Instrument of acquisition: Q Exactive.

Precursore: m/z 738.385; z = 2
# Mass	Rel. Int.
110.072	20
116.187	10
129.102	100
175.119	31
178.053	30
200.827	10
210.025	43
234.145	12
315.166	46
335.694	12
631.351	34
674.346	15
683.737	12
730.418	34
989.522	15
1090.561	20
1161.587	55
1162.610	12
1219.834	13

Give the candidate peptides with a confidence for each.
KADATC(cam)VVGGASAIR - near certain, 99%

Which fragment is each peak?
y1 at 175.119, b3 at 315.166, y7 at 631.351, y14++ at 674.346, y8 at 730.418, y10 at 989.522, y11 at 1090.561, y12 at 1161.587

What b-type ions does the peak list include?
b3.

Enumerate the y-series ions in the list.
y1, y7, y8, y10, y11, y12 and y14.

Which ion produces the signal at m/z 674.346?
The signal at m/z 674.346 corresponds to y14++, namely the last 14 residues (ADATCVVGGASAIR), charge 2+.